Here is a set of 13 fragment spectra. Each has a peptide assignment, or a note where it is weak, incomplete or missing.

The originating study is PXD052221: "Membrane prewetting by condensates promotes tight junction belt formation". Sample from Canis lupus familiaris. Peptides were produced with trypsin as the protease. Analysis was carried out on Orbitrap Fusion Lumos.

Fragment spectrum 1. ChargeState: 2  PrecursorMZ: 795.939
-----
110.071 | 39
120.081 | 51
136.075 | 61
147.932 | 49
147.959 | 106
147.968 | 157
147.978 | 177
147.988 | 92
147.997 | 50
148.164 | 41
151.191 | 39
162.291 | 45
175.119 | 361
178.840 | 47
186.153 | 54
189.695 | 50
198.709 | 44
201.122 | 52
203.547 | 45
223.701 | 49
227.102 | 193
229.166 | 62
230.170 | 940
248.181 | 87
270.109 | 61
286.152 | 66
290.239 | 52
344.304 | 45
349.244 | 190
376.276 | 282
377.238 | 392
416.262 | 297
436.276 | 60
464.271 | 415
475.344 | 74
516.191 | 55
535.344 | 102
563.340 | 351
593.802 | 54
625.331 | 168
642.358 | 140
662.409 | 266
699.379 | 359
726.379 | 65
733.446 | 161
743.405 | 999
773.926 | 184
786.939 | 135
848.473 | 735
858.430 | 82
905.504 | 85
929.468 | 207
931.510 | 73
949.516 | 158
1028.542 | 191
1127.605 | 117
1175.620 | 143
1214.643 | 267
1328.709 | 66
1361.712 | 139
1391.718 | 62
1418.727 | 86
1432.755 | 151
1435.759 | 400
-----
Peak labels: immonium F at 120.08 | y1 at 175.12 | int(PE) at 227.10 | cleaved tag at 230.17 | y2-NH3 at 286.15 | a1 at 349.24 | b1 at 377.24 | y3 at 416.26 | a2 at 436.28 | b2 at 464.27 | a3 at 535.34 | b3 at 563.34 | y5-NH3 at 625.33 | y5 at 642.36 | b4 at 662.41 | y6-NH3 at 726.38 | b5 at 733.45 | y6 at 743.41 | parent-H2O^2+ at 786.94 | b6 at 848.47 | y7 at 858.43 | y8 at 929.47 | b7-H2O at 931.51 | b7 at 949.52 | y9 at 1028.54 | y10 at 1127.61 | b9 at 1175.62 | y11 at 1214.64
Top hit: [+229.1629]-FSVVADTPELQR (99%)
Molecular formula: C68[13C]4H116N17[15N]O22 | Backbone bonds with an ion: 9 of 11 | From protein: LIM and SH3 domain protein 1 (LASP1, A0A8I3RXT2) | Protein positions: 154-165

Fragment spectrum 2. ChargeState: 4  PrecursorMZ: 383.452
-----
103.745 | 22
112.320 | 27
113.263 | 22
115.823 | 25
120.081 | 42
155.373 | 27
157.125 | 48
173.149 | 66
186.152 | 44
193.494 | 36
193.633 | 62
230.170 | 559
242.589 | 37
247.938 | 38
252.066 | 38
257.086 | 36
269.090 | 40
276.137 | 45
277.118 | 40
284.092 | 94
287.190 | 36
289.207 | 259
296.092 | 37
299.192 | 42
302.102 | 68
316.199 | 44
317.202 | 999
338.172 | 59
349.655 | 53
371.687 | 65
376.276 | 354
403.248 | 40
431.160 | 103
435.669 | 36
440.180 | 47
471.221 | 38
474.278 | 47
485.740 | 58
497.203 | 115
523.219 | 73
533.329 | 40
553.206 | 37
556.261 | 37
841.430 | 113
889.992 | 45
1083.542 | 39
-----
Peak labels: immonium F at 120.08 | cleaved tag at 230.17 | int(FE) at 277.12 | a1 at 289.21 | b1 at 317.20 | y4^2+ at 371.69 | y1 at 376.28 | y6^2+ at 485.74 | a3 at 533.33 | y5 at 841.43
Top hit: [+229.1629]-SPFEVNVDK[+229.1629] and a calcium ion in place of two protons (+37.947 Da), position not fixed by the fragments (90%)
From protein: Filamin B (FLNB, A0A8C0PEU4) | Protein positions: 341-349

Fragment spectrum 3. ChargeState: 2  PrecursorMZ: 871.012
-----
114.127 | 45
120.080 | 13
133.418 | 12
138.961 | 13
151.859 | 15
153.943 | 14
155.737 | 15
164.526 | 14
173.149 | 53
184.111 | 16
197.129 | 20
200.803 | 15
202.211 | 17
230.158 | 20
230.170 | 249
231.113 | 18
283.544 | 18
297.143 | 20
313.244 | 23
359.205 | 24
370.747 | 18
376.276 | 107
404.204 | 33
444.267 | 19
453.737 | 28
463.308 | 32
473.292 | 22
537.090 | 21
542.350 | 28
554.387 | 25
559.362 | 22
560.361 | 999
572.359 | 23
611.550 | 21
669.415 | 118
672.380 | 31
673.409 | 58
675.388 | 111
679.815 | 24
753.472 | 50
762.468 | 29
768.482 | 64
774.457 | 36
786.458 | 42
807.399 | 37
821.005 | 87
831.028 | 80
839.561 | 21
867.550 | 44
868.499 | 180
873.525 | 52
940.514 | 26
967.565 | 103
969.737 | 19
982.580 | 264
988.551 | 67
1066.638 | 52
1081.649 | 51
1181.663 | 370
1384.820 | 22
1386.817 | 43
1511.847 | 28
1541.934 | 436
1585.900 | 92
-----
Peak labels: int(PV) at 197.13 | cleaved tag at 230.17 | y1 at 376.28 | y2 at 463.31 | y3-H2O at 542.35 | y3 at 560.36 | y4 at 675.39 | b4 at 753.47 | y5 at 774.46 | b5 at 868.50 | y6 at 873.53 | b6 at 967.57 | y7 at 988.55 | b7 at 1066.64 | b8 at 1181.66
Top hit: [+229.1629]-VPVK[+100.0160]DVVDPSK[+229.1629] (90%)
Molecular formula: C73[13C]8H135N15[15N]2O24 | Backbone bonds with an ion: 7 of 10 | From protein: Filamin B (FLNB, A0A8C0PEU4) | Protein positions: 1413-1423

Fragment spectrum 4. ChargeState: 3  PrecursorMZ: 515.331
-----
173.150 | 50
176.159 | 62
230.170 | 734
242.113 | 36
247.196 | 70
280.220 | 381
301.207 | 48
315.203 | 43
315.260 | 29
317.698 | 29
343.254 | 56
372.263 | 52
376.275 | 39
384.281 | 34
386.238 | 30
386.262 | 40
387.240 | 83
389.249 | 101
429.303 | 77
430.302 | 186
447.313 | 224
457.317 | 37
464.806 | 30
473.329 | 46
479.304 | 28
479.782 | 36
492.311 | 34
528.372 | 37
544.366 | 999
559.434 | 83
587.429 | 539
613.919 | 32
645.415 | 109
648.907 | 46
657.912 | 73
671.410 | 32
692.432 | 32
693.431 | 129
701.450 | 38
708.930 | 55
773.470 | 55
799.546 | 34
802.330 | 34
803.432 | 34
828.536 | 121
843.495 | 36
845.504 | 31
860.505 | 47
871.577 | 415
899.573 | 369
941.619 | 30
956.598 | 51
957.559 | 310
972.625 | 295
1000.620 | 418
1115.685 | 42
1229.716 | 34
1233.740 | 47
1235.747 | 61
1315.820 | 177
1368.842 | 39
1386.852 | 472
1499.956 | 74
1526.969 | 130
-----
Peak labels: cleaved tag at 230.17 | y1 at 376.28 | b3^2+ at 386.26 | y5^2+ at 387.24 | y2 at 473.33 | y3 at 544.37 | a1 at 559.43 | b1 at 587.43 | y4 at 645.42 | y5 at 773.47 | a4 at 871.58 | b4 at 899.57 | y7 at 957.56 | a5 at 972.63 | b5 at 1000.62
Top hit: [+229.1629]-K[+229.1629]P[+15.9949]AQTAPK[+229.1629] (50%) or none of these (50%)

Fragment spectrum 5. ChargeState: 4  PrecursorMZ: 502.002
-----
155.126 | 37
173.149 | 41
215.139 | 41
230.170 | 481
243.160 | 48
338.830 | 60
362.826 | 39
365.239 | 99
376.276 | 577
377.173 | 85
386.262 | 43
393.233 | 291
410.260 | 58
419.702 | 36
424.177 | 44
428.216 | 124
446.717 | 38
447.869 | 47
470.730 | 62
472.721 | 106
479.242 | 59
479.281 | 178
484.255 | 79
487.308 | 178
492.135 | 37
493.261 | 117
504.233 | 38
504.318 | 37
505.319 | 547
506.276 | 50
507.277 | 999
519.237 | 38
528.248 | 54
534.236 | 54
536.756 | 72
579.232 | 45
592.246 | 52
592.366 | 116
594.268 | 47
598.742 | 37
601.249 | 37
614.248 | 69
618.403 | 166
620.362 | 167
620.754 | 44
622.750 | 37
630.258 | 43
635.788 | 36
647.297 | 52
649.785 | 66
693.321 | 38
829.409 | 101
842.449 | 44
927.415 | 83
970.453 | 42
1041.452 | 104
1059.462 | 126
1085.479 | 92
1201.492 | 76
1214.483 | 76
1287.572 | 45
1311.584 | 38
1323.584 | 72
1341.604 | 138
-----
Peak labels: cleaved tag at 230.17 | a1 at 365.24 | y1 at 376.28 | b1 at 393.23 | y6-NH3^2+ at 470.73 | y6^2+ at 479.24 | a2 at 479.28 | y2-H2O at 487.31 | y2 at 505.32 | b2 at 507.28 | y7^2+ at 536.76 | a3 at 592.37 | y8^2+ at 594.27 | y3 at 618.40 | b3 at 620.36 | y9-H2O^2+ at 635.79 | y10^2+ at 693.32 | b8 at 1201.49
Top hit: [+229.1629]-YNLPTDDDSVLEK[+229.1629] plus a calcium ion in place of two protons (+37.947 Da), site not determined (90%)
From protein: Microtubule-associated protein (MAP4, A0A8C0P3H4) | Protein positions: 733-745

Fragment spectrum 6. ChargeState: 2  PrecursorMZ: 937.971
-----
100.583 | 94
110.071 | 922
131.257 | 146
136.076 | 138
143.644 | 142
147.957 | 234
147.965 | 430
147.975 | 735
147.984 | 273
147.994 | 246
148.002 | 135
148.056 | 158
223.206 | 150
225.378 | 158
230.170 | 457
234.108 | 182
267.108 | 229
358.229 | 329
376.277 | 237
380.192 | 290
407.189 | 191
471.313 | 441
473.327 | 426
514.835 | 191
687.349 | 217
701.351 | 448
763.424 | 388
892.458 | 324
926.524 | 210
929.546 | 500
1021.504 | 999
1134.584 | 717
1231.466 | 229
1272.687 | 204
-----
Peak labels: immonium H at 110.07 | immonium Y at 136.08 | cleaved tag at 230.17 | y2 at 234.11 | b1 at 358.23 | int(EIH) at 380.19 | b2 at 471.31 | b4 at 763.42 | b5 at 892.46 | b6 at 1021.50 | b7 at 1134.58
Top hit: [+229.1629]-QLYEEEIHELQSQ (99%)
Molecular formula: C79[13C]4H128N19[15N]O29 | Backbone bonds with an ion: 7 of 12

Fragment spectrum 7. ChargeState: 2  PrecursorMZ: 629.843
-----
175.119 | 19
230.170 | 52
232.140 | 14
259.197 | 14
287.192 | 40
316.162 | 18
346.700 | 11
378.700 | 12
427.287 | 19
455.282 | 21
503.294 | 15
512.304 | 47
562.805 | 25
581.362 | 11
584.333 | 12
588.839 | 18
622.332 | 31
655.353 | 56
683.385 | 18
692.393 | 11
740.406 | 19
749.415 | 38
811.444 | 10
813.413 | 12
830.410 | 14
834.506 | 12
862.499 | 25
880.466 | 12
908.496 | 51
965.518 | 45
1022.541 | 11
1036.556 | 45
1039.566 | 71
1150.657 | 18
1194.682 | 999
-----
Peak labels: y1 at 175.12 | cleaved tag at 230.17 | y2 at 232.14 | a1 at 259.20 | b1 at 287.19 | y3-NH3 at 316.16 | a3 at 427.29 | b3 at 455.28 | y5 at 503.29 | b4 at 512.30 | y7-CH4SO at 683.39 | b6-CH4SO at 692.39 | y8-CH4SO at 740.41 | b7-CH4SO at 749.42 | y9-CH4SO at 811.44 | b7 at 813.41 | b8-CH4SO at 862.50 | b8-H2O at 908.50
Top hit: [+229.1629]-GPAGPM[+15.9949]GLTGR (80%) or [+229.1629]-GPAGP[+15.9949]MGLTGR (10%)

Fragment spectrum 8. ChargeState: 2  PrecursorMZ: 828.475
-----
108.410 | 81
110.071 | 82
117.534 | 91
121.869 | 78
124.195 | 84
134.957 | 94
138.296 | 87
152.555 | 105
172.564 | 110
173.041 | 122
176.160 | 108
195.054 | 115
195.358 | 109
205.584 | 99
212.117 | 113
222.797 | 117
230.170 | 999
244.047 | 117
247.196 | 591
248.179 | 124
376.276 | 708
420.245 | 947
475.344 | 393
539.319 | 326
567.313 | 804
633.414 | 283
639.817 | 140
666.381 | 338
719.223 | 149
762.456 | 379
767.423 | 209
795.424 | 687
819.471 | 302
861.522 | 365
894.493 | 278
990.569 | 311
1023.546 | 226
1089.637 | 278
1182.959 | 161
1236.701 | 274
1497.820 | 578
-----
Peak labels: cleaved tag at 230.17 | y1 at 376.28 | b1 at 420.25 | y2 at 475.34 | a2 at 539.32 | b2 at 567.31 | y4 at 633.41 | b3 at 666.38 | y5 at 762.46 | b4 at 795.42 | parent-H2O^2+ at 819.47 | y6 at 861.52 | b5 at 894.49 | y7 at 990.57 | y8 at 1089.64 | y9 at 1236.70
Top hit: [+229.1629]-W[+3.9949]FVEVEGTVK[+229.1629] (90%)
Molecular formula: C72[13C]8H124N14[15N]2O21 | Backbone bonds with an ion: 8 of 9 | From protein: Acetyl-CoA carboxylase 1 (ACACA, A0A8C0RX08) | Protein positions: 2288-2297

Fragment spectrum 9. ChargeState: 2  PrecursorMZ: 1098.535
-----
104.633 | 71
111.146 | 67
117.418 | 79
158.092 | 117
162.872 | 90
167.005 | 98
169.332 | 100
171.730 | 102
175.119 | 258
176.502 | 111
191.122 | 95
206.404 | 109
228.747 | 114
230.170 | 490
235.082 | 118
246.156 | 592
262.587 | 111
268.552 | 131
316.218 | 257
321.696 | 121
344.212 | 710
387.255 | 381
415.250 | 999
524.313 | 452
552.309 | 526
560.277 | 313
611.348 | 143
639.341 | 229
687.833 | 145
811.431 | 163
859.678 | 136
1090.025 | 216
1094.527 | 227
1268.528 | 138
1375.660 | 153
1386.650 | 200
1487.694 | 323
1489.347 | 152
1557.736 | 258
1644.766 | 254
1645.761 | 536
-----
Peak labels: y1-NH3 at 158.09 | y1 at 175.12 | cleaved tag at 230.17 | y2 at 246.16 | a1 at 316.22 | b1 at 344.21 | a2 at 387.26 | b2 at 415.25 | a3 at 524.31 | b3 at 552.31 | y6 at 560.28 | a4 at 611.35 | b4 at 639.34 | b11^2+ at 687.83 | b6 at 811.43 | parent-NH3^2+ at 1090.03 | y11 at 1094.53 | y15 at 1557.74 | y16 at 1644.77
Top hit: [+229.1629]-NAHSATTW[+3.9949]SGQYVGGAEAR (85%) or none of these (15%)
Molecular formula: C90[13C]4H143N28[15N]O32 | Backbone bonds with an ion: 10 of 18 | From protein: Streptavidin (P22629) | Protein positions: 109-127

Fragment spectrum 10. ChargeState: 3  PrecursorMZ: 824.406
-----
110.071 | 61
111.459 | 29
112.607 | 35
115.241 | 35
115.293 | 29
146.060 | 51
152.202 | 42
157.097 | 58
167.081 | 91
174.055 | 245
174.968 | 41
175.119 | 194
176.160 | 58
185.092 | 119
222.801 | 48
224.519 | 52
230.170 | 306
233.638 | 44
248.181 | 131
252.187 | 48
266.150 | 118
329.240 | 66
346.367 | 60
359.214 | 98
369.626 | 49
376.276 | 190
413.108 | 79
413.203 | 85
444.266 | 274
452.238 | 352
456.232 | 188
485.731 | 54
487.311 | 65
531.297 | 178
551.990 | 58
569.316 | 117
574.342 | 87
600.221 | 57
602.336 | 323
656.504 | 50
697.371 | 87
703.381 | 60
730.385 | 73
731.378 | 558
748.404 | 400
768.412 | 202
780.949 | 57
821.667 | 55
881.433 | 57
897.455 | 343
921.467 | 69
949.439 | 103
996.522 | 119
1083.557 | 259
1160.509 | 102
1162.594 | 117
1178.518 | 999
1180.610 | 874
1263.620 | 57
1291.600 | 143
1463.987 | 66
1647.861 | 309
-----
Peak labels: immonium H at 110.07 | int(PS-CO) at 157.10 | int(PS-H2O) at 167.08 | y1 at 175.12 | int(PS) at 185.09 | cleaved tag at 230.17 | b1 at 329.24 | int(DLPS) at 413.20 | b2 at 444.27 | y4 at 456.23 | b3 at 531.30 | y5 at 569.32 | a4 at 574.34 | b4 at 602.34 | y6 at 697.37 | a5 at 703.38 | b5 at 731.38 | y7 at 768.41 | y8 at 897.46 | b6 at 949.44 | y9 at 996.52 | y10 at 1083.56 | b9-H2O at 1160.51 | y11-H2O at 1162.59 | b9 at 1178.52 | y11 at 1180.61 | b10 at 1291.60
Top hit: [+229.1629]-VDSAEW[+31.9898]GGDLPSVEAQLGSHR (90%)
Molecular formula: C102[13C]4H164N29[15N]O38 | Backbone bonds with an ion: 16 of 20 | From protein: Plectin (PLEC, A0A8I3N0L9) | Protein positions: 618-638

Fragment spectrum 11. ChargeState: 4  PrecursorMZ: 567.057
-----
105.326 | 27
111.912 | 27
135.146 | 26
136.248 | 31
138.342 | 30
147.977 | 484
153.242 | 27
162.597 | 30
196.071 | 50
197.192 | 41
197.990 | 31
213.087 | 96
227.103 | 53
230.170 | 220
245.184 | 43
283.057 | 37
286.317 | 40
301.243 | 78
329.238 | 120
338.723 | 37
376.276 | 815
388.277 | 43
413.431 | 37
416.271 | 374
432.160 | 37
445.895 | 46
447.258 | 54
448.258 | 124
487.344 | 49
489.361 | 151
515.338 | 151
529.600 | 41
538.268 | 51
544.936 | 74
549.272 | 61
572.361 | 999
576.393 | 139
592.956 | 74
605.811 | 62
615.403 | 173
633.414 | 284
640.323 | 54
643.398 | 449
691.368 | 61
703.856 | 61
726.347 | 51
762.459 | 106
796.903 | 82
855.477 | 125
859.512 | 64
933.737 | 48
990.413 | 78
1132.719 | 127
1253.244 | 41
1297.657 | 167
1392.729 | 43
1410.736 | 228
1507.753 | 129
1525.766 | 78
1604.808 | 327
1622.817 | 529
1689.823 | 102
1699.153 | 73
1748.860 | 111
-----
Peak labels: int(PD) at 213.09 | int(PE) at 227.10 | cleaved tag at 230.17 | y2^2+ at 245.18 | a1 at 301.24 | b1 at 329.24 | y1 at 376.28 | a2 at 388.28 | b2 at 416.27 | a3 at 487.34 | y2 at 489.36 | b3 at 515.34 | y8^2+ at 549.27 | b4 at 572.36 | y3 at 576.39 | y9^2+ at 605.81 | y4-H2O at 615.40 | y4 at 633.41 | y10-H2O^2+ at 640.32 | b5 at 643.40 | y5 at 762.46 | b7 at 855.48 | y6 at 859.51 | y10 at 1297.66 | y11-H2O at 1392.73 | y11 at 1410.74 | y12-H2O at 1507.75 | y12 at 1525.77 | y13-H2O at 1604.81 | y13 at 1622.82 | b15 at 1689.82
Top hit: [+229.1629]-VSVGAPDLSLEAPEGSIK[+229.1629] with a calcium ion in place of two protons (+37.947 Da); the site is not settled (90%)
From protein: AHNAK nucleoprotein (AHNAK, A0A8C0MJ24) | Protein positions: 5631-5648

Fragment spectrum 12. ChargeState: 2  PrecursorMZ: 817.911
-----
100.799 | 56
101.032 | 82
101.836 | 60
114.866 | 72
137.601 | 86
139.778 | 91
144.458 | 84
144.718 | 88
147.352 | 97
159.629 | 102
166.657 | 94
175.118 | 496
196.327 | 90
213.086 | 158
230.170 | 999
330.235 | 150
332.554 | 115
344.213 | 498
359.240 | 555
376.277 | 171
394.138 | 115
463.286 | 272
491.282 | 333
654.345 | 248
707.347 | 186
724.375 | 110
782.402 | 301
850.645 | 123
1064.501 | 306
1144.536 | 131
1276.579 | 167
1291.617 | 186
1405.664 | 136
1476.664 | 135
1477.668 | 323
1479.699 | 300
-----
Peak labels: y1 at 175.12 | int(PD) at 213.09 | cleaved tag at 230.17 | b1 at 344.21 | y3 at 359.24 | a2 at 463.29 | b2 at 491.28 | b3 at 654.35 | y6-NH3 at 707.35 | y6 at 724.38 | b4 at 782.40 | b6 at 1064.50 | y9 at 1144.54 | b8 at 1276.58 | y10 at 1291.62
Top hit: [+229.1629]-NFYQEH[+15.9949]PDLAR (75%) or none of these (25%)

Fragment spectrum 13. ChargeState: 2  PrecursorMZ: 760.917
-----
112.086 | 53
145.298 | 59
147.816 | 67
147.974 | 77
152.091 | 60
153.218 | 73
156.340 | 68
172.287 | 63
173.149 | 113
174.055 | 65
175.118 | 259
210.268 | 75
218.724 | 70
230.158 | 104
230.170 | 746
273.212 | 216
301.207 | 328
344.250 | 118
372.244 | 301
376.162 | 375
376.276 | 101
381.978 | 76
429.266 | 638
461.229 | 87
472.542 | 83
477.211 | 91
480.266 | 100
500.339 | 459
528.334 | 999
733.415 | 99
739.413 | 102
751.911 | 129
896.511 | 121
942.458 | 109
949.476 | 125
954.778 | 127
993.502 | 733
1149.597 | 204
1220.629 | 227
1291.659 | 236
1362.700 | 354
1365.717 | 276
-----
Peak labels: immonium R-NH3 at 112.09 | y1 at 175.12 | cleaved tag at 230.17 | a1 at 273.21 | b1 at 301.21 | a2 at 344.25 | b2 at 372.24 | y2-NH3 at 376.16 | b3 at 429.27 | y3-NH3 at 477.21 | a4 at 500.34 | b4 at 528.33 | parent-H2O^2+ at 751.91 | b8-H2O at 896.51 | y8 at 993.50 | y10 at 1149.60 | y11 at 1220.63
Top hit: [+229.1629]-AAGVPSTTITW[+31.9898]R (40%) or none of these (60%)